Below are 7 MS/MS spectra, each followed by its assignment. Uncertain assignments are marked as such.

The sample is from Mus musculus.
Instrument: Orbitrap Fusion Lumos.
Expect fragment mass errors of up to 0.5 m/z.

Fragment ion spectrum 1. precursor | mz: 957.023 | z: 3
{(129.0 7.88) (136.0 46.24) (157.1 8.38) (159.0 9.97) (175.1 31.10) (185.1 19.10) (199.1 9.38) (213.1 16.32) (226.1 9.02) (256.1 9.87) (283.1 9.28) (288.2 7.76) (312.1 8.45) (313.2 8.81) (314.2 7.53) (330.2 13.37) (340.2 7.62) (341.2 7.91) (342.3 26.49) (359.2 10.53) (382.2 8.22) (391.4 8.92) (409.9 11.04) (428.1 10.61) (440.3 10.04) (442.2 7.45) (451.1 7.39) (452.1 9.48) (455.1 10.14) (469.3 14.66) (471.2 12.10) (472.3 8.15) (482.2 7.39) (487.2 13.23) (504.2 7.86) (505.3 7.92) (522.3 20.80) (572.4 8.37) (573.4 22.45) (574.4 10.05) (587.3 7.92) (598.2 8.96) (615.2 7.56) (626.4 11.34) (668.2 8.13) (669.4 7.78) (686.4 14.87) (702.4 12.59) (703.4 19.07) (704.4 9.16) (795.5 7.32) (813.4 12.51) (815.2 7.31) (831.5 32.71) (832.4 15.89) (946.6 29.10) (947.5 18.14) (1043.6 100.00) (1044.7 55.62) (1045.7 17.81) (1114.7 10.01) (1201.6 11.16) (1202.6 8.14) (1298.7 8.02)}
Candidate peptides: unidentified

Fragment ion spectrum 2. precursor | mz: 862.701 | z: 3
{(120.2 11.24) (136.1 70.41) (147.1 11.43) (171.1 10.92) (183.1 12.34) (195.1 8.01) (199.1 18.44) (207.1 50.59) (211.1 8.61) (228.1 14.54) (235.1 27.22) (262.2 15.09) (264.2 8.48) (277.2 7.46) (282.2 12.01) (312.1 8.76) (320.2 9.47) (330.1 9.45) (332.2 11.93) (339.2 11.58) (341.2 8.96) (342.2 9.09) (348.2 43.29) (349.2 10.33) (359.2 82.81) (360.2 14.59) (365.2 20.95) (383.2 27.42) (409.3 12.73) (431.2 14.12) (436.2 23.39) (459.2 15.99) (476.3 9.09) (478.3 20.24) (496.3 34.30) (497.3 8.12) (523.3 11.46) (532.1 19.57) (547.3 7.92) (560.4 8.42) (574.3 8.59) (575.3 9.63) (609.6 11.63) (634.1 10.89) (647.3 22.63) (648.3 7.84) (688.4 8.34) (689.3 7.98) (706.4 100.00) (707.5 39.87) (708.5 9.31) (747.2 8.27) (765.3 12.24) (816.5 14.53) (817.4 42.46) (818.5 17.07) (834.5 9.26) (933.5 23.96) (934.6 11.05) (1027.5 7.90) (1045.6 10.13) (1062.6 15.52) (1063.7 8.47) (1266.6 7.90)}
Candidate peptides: {"YAPTTT(+79.97)PS(+79.97)PEDGFEVQPLHPDK": "55%", "YAPTT(+79.97)T(+79.97)PSPEDGFEVQPLHPDK": "15%", "YAPTT(+79.97)TPS(+79.97)PEDGFEVQPLHPDK": "10%", "YAPT(+79.97)TTPS(+79.97)PEDGFEVQPLHPDK": "10%"}
Too few site-determining ions to place the modification firmly.
Protein match: Sodium- and chloride-dependent glycine transporter 1 (Slc6a9, P28571)
Location: 652-673
Labelled peaks (first sequence):
{(120.2 11.24) [Imm-F] (136.1 70.41) [Imm-Y] (147.1 11.43) [y1] (171.1 10.92) [n/a] (183.1 12.34) [n/a] (195.1 8.01) [n/a] (199.1 18.44) [n/a] (207.1 50.59) [a2] (211.1 8.61) [n/a] (228.1 14.54) [n/a] (235.1 27.22) [b2] (262.2 15.09) [y2] (264.2 8.48) [n/a] (277.2 7.46) [n/a] (282.2 12.01) [n/a] (312.1 8.76) [n/a] (320.2 9.47) [n/a] (330.1 9.45) [n/a] (332.2 11.93) [b3] (339.2 11.58) [n/a] (341.2 8.96) [y3-H2O] (342.2 9.09) [y3-NH3] (348.2 43.29) [n/a] (349.2 10.33) [n/a] (359.2 82.81) [y3] (360.2 14.59) [y3 13C] (365.2 20.95) [n/a] (383.2 27.42) [n/a] (409.3 12.73) [n/a] (431.2 14.12) [n/a] (436.2 23.39) [n/a] (459.2 15.99) [n/a] (476.3 9.09) [n/a] (478.3 20.24) [y4-H2O] (496.3 34.30) [y4] (497.3 8.12) [y4 13C] (523.3 11.46) [n/a] (532.1 19.57) [n/a] (547.3 7.92) [n/a] (560.4 8.42) [n/a] (574.3 8.59) [n/a] (575.3 9.63) [n/a] (609.6 11.63) [n/a] (634.1 10.89) [y11^2] (647.3 22.63) [n/a] (648.3 7.84) [n/a] (688.4 8.34) [y6-H2O] (689.3 7.98) [n/a] (706.4 100.00) [y6] (707.5 39.87) [y6 13C] (708.5 9.31) [n/a] (747.2 8.27) [n/a] (765.3 12.24) [n/a] (816.5 14.53) [y7-H2O] (817.4 42.46) [y7-NH3] (818.5 17.07) [y7-NH3 13C] (834.5 9.26) [y7] (933.5 23.96) [y8] (934.6 11.05) [y8 13C] (1027.5 7.90) [n/a] (1045.6 10.13) [y9-NH3] (1062.6 15.52) [y9] (1063.7 8.47) [y9 13C] (1266.6 7.90) [y11]}

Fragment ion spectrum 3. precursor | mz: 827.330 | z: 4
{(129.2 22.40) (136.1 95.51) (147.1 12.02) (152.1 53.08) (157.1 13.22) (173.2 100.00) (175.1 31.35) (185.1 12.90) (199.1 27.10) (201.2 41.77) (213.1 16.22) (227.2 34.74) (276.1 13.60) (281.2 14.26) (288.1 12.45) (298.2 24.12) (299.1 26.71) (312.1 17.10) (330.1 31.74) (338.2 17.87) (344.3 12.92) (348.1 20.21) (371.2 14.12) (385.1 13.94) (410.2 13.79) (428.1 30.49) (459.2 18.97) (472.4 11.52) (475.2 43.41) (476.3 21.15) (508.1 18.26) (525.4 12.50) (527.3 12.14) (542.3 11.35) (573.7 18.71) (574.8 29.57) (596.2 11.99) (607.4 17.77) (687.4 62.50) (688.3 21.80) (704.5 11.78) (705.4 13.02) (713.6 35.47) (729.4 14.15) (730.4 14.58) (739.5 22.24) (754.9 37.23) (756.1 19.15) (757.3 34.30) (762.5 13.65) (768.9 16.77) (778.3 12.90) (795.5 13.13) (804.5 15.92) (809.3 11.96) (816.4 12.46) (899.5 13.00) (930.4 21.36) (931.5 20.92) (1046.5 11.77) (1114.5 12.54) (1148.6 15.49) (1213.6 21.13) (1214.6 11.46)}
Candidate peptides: {"TVEEPSNPEASSSTSVT(+79.97)PDVS(+79.97)DNEPDHYR": "35%", "TVEEPSNPEASSSTS(+79.97)VTPDVS(+79.97)DNEPDHYR": "15%", "TVEEPSNPEASSS(+79.97)TSVTPDVS(+79.97)DNEPDHYR": "10%", "TVEEPSNPEASS(+79.97)STSVTPDVS(+79.97)DNEPDHYR": "10%"}
Too few site-determining ions to place the modification firmly.
Labelled peaks (first sequence):
{(129.2 22.40) [n/a] (136.1 95.51) [Imm-Y] (147.1 12.02) [n/a] (152.1 53.08) [n/a] (157.1 13.22) [y1-H2O] (173.2 100.00) [a2] (175.1 31.35) [y1] (185.1 12.90) [n/a] (199.1 27.10) [n/a] (201.2 41.77) [b2] (213.1 16.22) [n/a] (227.2 34.74) [n/a] (276.1 13.60) [n/a] (281.2 14.26) [n/a] (288.1 12.45) [n/a] (298.2 24.12) [n/a] (299.1 26.71) [n/a] (312.1 17.10) [b3-H2O] (330.1 31.74) [b3] (338.2 17.87) [y2] (344.3 12.92) [y5^2] (348.1 20.21) [n/a] (371.2 14.12) [n/a] (385.1 13.94) [n/a] (410.2 13.79) [n/a] (428.1 30.49) [n/a] (459.2 18.97) [b4] (472.4 11.52) [n/a] (475.2 43.41) [y3] (476.3 21.15) [n/a] (508.1 18.26) [n/a] (525.4 12.50) [n/a] (527.3 12.14) [n/a] (542.3 11.35) [n/a] (573.7 18.71) [n/a] (574.8 29.57) [n/a] (596.2 11.99) [n/a] (607.4 17.77) [n/a] (687.4 62.50) [y5] (688.3 21.80) [y5 13C] (704.5 11.78) [n/a] (705.4 13.02) [n/a] (713.6 35.47) [y12-H3PO4^2 or y11^2] (729.4 14.15) [n/a] (730.4 14.58) [n/a] (739.5 22.24) [n/a] (754.9 37.23) [n/a] (756.1 19.15) [n/a] (757.3 34.30) [b7] (762.5 13.65) [y12^2] (768.9 16.77) [n/a] (778.3 12.90) [n/a] (795.5 13.13) [n/a] (804.5 15.92) [n/a] (809.3 11.96) [n/a] (816.4 12.46) [y6] (899.5 13.00) [n/a] (930.4 21.36) [y7] (931.5 20.92) [n/a] (1046.5 11.77) [n/a] (1114.5 12.54) [y9-H3PO4] (1148.6 15.49) [n/a] (1213.6 21.13) [n/a] (1214.6 11.46) [n/a]}

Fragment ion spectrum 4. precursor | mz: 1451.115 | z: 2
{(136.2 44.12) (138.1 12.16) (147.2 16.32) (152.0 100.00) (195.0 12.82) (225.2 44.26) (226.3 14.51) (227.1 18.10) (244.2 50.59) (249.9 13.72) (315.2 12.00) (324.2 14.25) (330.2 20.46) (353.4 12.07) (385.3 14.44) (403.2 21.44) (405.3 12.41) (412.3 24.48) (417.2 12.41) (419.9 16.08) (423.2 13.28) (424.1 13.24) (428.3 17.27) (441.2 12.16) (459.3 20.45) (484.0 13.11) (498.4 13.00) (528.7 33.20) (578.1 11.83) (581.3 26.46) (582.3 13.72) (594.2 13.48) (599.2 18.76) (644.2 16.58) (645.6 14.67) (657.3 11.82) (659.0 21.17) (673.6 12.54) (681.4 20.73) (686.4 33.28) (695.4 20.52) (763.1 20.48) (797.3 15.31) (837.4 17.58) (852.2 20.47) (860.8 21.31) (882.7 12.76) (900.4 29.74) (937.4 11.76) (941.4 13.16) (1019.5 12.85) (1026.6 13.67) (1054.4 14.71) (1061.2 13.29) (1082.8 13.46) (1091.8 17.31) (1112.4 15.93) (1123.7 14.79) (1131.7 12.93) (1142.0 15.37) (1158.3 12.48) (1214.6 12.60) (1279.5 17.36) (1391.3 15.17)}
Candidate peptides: not identified

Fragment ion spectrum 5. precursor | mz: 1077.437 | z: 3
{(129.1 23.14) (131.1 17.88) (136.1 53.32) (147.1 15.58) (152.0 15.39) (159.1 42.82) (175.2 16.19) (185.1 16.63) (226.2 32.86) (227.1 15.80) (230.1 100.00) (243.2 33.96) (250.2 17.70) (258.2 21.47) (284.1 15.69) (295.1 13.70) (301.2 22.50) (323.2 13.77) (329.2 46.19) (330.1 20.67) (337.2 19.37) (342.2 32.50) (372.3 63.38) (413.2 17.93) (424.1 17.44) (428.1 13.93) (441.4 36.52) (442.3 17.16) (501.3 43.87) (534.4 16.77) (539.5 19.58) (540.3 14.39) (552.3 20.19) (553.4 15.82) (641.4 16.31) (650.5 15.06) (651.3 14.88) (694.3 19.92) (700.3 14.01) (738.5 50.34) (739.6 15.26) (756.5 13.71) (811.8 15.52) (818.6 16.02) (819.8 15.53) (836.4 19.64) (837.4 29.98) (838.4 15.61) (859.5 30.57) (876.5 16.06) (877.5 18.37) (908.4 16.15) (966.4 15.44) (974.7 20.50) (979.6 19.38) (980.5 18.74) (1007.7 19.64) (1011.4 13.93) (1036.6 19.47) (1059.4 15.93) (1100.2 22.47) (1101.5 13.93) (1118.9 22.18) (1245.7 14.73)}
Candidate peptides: {"SAAVLEEHAQEDTAQETHLS(+79.97)S(+79.97)PAES(+79.97)PQK": "80%", "SAAVLEEHAQEDTAQET(+79.97)HLSS(+79.97)PAES(+79.97)PQK": "10%"}
Too few site-determining ions to place the modification firmly.
Protein match: Ankyrin repeat and sterile alpha motif domain-containing protein 1B (Anks1b, Q8BIZ1)
Location: 291-318
Labelled peaks (first sequence):
{(129.1 23.14) [y1-H2O] (131.1 17.88) [a2] (136.1 53.32) [n/a] (147.1 15.58) [y1] (152.0 15.39) [n/a] (159.1 42.82) [b2] (175.2 16.19) [n/a] (185.1 16.63) [n/a] (226.2 32.86) [n/a] (227.1 15.80) [n/a] (230.1 100.00) [b3] (243.2 33.96) [n/a] (250.2 17.70) [n/a] (258.2 21.47) [y2-NH3] (284.1 15.69) [n/a] (295.1 13.70) [n/a] (301.2 22.50) [a4] (323.2 13.77) [n/a] (329.2 46.19) [b4] (330.1 20.67) [n/a] (337.2 19.37) [n/a] (342.2 32.50) [n/a] (372.3 63.38) [y3] (413.2 17.93) [n/a] (424.1 17.44) [n/a] (428.1 13.93) [n/a] (441.4 36.52) [y4-H3PO4] (442.3 17.16) [n/a] (501.3 43.87) [n/a] (534.4 16.77) [n/a] (539.5 19.58) [y4] (540.3 14.39) [n/a] (552.3 20.19) [n/a] (553.4 15.82) [n/a] (641.4 16.31) [n/a] (650.5 15.06) [n/a] (651.3 14.88) [n/a] (694.3 19.92) [n/a] (700.3 14.01) [b7] (738.5 50.34) [y7-H3PO4] (739.6 15.26) [y7-H3PO4 13C] (756.5 13.71) [n/a] (811.8 15.52) [n/a] (818.6 16.02) [n/a] (819.8 15.53) [n/a] (836.4 19.64) [y7] (837.4 29.98) [b8] (838.4 15.61) [b8 13C] (859.5 30.57) [n/a] (876.5 16.06) [y15-H3PO4^2] (877.5 18.37) [n/a] (908.4 16.15) [b9] (966.4 15.44) [n/a] (974.7 20.50) [b18^2] (979.6 19.38) [n/a] (980.5 18.74) [n/a] (1007.7 19.64) [n/a] (1011.4 13.93) [n/a] (1036.6 19.47) [b10] (1059.4 15.93) [n/a] (1100.2 22.47) [n/a] (1101.5 13.93) [n/a] (1118.9 22.18) [n/a] (1245.7 14.73) [n/a]}

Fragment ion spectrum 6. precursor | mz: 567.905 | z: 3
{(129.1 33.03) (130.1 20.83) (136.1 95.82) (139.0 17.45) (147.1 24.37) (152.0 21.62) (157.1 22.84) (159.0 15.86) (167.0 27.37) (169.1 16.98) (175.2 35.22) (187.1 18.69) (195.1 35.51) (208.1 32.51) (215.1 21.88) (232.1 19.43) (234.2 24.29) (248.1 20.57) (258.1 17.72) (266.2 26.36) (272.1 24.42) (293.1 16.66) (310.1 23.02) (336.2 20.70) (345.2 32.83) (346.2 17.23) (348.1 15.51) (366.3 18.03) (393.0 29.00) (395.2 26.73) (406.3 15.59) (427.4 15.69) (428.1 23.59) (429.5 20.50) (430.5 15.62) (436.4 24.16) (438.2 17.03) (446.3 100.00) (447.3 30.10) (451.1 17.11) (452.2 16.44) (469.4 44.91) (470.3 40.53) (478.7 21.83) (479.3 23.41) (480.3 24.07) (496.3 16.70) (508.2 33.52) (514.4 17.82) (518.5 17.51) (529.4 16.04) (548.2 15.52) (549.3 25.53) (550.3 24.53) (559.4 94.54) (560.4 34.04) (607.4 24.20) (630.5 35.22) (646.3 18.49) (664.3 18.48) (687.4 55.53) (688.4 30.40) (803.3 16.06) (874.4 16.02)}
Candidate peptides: {"GS(+79.97)HSQSSS(+79.97)PGALTLGR": "35%", "GSHS(+79.97)QSSS(+79.97)PGALTLGR": "30%", "GS(+79.97)HSQSS(+79.97)SPGALTLGR": "10%", "GSHS(+79.97)QSS(+79.97)SPGALTLGR": "10%"}
Too few site-determining ions to place the modification firmly.
Protein match: Synapsin-1 (Syn1, O88935)
Location: 431-446
Labelled peaks (first sequence):
{(129.1 33.03) [n/a] (130.1 20.83) [n/a] (136.1 95.82) [n/a] (139.0 17.45) [n/a] (147.1 24.37) [n/a] (152.0 21.62) [n/a] (157.1 22.84) [n/a] (159.0 15.86) [n/a] (167.0 27.37) [n/a] (169.1 16.98) [n/a] (175.2 35.22) [y1] (187.1 18.69) [n/a] (195.1 35.51) [n/a] (208.1 32.51) [n/a] (215.1 21.88) [y2-NH3] (232.1 19.43) [y2] (234.2 24.29) [n/a] (248.1 20.57) [n/a] (258.1 17.72) [n/a] (266.2 26.36) [n/a] (272.1 24.42) [n/a] (293.1 16.66) [n/a] (310.1 23.02) [n/a] (336.2 20.70) [n/a] (345.2 32.83) [y3] (346.2 17.23) [n/a] (348.1 15.51) [n/a] (366.3 18.03) [n/a] (393.0 29.00) [y8^2] (395.2 26.73) [n/a] (406.3 15.59) [n/a] (427.4 15.69) [y9-H3PO4^2] (428.1 23.59) [n/a] (429.5 20.50) [n/a] (430.5 15.62) [n/a] (436.4 24.16) [n/a] (438.2 17.03) [n/a] (446.3 100.00) [y4] (447.3 30.10) [y4 13C] (451.1 17.11) [n/a] (452.2 16.44) [n/a] (469.4 44.91) [n/a] (470.3 40.53) [n/a] (478.7 21.83) [n/a] (479.3 23.41) [b5-H3PO4] (480.3 24.07) [n/a] (496.3 16.70) [n/a] (508.2 33.52) [b9^2] (514.4 17.82) [y11-H3PO4^2] (518.5 17.51) [n/a] (529.4 16.04) [n/a] (548.2 15.52) [n/a] (549.3 25.53) [a5 or y15^3] (550.3 24.53) [n/a] (559.4 94.54) [y5] (560.4 34.04) [y5 13C] (607.4 24.20) [n/a] (630.5 35.22) [y6] (646.3 18.49) [b6-H2O] (664.3 18.48) [b6] (687.4 55.53) [y7] (688.4 30.40) [y7 13C] (803.3 16.06) [n/a] (874.4 16.02) [n/a]}

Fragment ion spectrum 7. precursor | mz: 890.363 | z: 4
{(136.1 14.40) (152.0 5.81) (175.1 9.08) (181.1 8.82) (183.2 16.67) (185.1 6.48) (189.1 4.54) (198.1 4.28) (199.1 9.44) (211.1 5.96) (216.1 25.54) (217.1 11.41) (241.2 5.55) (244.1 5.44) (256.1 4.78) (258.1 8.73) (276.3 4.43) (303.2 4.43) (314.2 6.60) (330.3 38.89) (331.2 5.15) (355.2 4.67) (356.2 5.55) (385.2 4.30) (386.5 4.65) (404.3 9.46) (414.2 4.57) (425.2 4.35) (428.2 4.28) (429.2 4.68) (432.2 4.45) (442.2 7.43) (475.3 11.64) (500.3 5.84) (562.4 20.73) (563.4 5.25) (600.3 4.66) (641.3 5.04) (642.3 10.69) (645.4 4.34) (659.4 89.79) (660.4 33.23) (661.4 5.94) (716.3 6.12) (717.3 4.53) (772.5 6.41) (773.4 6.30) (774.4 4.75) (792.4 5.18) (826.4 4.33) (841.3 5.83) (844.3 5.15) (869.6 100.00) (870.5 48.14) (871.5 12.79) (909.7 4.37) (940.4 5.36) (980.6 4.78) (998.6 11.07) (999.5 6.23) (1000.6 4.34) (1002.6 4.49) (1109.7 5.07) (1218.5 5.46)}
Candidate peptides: no reliable match